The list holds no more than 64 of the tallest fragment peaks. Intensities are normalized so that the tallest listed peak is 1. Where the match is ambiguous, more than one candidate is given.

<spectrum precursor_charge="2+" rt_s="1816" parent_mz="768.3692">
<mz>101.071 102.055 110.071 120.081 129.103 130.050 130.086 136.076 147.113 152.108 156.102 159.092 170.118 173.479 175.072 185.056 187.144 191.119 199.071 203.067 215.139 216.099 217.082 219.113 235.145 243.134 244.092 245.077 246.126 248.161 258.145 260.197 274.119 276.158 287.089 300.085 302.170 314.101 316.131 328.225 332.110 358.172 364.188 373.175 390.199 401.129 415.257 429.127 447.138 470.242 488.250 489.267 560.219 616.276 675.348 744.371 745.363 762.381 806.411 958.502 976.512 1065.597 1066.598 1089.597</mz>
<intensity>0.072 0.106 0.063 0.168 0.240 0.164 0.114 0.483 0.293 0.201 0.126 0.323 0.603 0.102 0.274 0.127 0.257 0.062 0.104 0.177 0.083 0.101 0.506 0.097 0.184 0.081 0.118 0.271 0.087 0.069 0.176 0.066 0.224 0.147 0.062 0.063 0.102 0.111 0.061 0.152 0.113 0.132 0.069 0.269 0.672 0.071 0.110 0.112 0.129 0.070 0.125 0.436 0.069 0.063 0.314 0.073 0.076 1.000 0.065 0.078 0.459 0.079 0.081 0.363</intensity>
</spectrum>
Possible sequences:
#1 DSDELK[hydroxyisobutyryl]SWVNEK | highly likely, 90%
Molecular formula: C66H102N16O26; Precursor mass error: +5.7 ppm; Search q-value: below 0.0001; From protein: Spectrin alpha chain, non-erythrocytic 1 (Sptan1, P16546); Protein's organism: Mus musculus; Residues whose order the peaks leave open: D1-S2, D3-E4
Peak annotations: 102.055 (imm. E); 129.103 (y(1)-H2O); 130.086 (y(1)-NH3); 147.113 (y(1)); 159.092 (imm. W); 175.072 (a(2)); 185.056 (b(2)-H2O); 203.067 (b(2)); 215.139 (EL-CO internal); 216.099 (NE-CO internal); 217.082 (DE-CO internal); 243.134 (EL internal); 244.092 (NE internal); 245.077 (DE internal); 246.126 (SW-CO internal); 258.145 (y(2)-H2O); 274.119 (SW internal); 276.158 (y(2)); 300.085 (b(3)-H2O); 302.170 (K[hydroxyisobutyryl]S internal); 314.101 (SDE-H2O internal); 328.225 (LK[hydroxyisobutyryl] internal); 332.110 (SDE internal); 373.175 (y(3)-NH3); 390.199 (y(3)); 415.257 (LK[hydroxyisobutyryl]S internal); 429.127 (b(4)-H2O); 447.138 (b(4)); 470.242 (K[hydroxyisobutyryl]SW-H2O internal); 488.250 (K[hydroxyisobutyryl]SW internal); 489.267 (y(4)); 560.219 (b(5)); 675.348 (y(5)); 744.371 (y(6)-H2O); 762.381 (y(6)); 958.502 (y(7)-H2O); 976.512 (y(7)); 1089.597 (y(8))

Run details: Biological source: Mus musculus. Brain tissue lysed in 8 M urea, reduced, alkylated, trypsin digested; lactylpeptides enriched with pan anti-lactyllysine antibody beads; nanoLC (EASY-nLC 1000, 15 cm C18) on Q Exactive Plus, DDA top 12. Enzyme used for proteolysis: trypsin. Fragmentation was carried out by HCD, with Q Exactive Plus as the instrument.